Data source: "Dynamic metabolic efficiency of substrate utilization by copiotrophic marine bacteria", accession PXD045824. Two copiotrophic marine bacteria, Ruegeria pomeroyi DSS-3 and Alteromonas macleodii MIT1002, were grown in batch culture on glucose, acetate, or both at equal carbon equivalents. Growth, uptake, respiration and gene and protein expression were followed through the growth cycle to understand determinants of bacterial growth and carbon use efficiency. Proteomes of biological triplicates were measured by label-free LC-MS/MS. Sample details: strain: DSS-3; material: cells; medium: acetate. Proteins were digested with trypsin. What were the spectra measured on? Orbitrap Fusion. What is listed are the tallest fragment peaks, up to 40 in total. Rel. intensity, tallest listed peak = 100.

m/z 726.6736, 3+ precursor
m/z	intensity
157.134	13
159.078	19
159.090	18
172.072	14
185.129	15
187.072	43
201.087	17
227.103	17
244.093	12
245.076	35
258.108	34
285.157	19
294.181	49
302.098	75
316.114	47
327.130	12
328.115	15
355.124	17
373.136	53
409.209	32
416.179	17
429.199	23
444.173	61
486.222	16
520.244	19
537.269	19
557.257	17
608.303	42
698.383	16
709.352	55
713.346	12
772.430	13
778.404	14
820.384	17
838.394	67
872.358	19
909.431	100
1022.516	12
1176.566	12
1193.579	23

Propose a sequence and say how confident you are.
ADDAAIDEALGNLAETAQDFK - probable, 90%

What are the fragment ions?
157.134 (int AI-CO), 159.078 (a2), 172.072 (int GN), 185.129 (int AI), 187.072 (b2), 201.087 (int EA), 244.093 (int QD), 245.076 (int DE), 258.108 (int DAA), 285.157 (int LGN), 294.181 (y2), 302.098 (b3), 316.114 (int DEA), 355.124 (b4-H2O), 373.136 (b4), 409.209 (y3), 416.179 (a5), 429.199 (int AIDE), 444.173 (b5), 520.244 (y4-NH3), 537.269 (y4), 557.257 (b6), 608.303 (y5), 709.352 (y6), 820.384 (y7-H2O), 838.394 (y7), 872.358 (b9), 909.431 (y8), 1022.516 (y9), 1193.579 (y11)

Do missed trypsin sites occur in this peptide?
None present.

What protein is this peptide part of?
Trigger factor (tig, Q5LR43, Ruegeria pomeroyi), residues 134 to 154.